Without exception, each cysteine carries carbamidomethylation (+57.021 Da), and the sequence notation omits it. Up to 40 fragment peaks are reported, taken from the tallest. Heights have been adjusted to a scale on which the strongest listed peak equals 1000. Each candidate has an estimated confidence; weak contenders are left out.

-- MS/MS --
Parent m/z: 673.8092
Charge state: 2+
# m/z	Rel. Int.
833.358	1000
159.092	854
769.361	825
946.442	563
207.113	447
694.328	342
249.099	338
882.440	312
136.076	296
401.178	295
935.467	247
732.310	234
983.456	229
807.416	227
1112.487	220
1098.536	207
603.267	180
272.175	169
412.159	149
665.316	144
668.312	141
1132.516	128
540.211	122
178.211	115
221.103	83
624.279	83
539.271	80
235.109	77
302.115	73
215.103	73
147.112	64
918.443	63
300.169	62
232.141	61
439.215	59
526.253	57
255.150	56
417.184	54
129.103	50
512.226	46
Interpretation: VDWLTESM(+15.99)HGR
Chance of being right: 99%
Formula: C57H87N17O19S | Calculated mass: 1345.6085 Da | Precursor error: -3.4 ppm | Share of listed intensity explained: 55% | Bond coverage: 7 of 10 | Precursor neutral mass: 1345.604 Da | Residues whose order the peaks leave open: S7-H9, G10-R11
Marked peaks:
m/z 232.141: y2
m/z 603.267: y5
m/z 732.310: y6
m/z 833.358: y7
m/z 417.184: y7++
m/z 946.442: y8
m/z 1132.516: y9
m/z 624.279: y10++
m/z 215.103: b2
m/z 401.178: b3
m/z 539.271: y5-CH4SO
m/z 668.312: y6-CH4SO
m/z 769.361: y7-CH4SO
m/z 882.440: y8-CH4SO
m/z 159.092: imm. W

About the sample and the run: Species listed for the study: Spodoptera frugiperda and Trichoplusia ni. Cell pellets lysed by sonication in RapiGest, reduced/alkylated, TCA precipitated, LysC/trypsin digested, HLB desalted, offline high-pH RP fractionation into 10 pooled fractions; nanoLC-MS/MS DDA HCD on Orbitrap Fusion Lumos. Conditions of this sample: strain: High Five; material: cells; extract: tryptic peptides, high pH reversed-phase prefractionated; method: MaxQuant Andromeda peak list, HCD FTMS. Cleavage enzyme: trypsin. The peak lists were processed by MaxQuant, which moves fragments of known charge to their 1+ m/z.